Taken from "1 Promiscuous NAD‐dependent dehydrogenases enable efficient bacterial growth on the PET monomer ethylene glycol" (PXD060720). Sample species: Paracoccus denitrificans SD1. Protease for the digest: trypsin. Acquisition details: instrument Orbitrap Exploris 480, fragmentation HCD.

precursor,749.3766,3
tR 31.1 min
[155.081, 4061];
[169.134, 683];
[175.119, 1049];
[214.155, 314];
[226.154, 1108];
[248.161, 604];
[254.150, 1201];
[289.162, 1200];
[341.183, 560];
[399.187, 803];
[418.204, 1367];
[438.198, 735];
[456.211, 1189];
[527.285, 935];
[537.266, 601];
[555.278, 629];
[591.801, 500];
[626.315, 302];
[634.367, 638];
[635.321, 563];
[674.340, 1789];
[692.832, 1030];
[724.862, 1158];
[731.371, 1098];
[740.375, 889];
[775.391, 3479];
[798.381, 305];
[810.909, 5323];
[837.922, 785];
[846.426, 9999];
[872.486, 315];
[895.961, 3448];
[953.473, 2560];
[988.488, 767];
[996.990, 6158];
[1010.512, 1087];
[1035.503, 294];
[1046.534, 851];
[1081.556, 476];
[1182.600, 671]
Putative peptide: GPVSDVAATTPAQPRPPADENR [0.99]
Formula: C94H152N30O34; Error: -0.3 ppm; Intensity explained: 83%; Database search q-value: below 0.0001; Species: Paracoccus denitrificans; Measured neutral mass: 2245.108 Da; Order not fixed by the main ion series: G1-P2, P11-R15, P16-D19
Fragment ions: [(155.081, "b2"), (175.119, "y1"), (226.154, "a3"), (254.150, "b3"), (289.162, "y2"), (341.183, "b4"), (399.187, "int. PVSD"), (418.204, "y3"), (438.198, "b5-H2O"), (456.211, "b5"), (527.285, "a6"), (537.266, "b6-H2O"), (555.278, "b6"), (626.315, "b7"), (674.340, "y12 2+"), (724.862, "y13 2+"), (775.391, "y14 2+"), (798.381, "y7"), (810.909, "y15 2+"), (846.426, "y16 2+"), (895.961, "y17 2+"), (953.473, "y18 2+"), (996.990, "y19 2+"), (1046.534, "y20 2+")]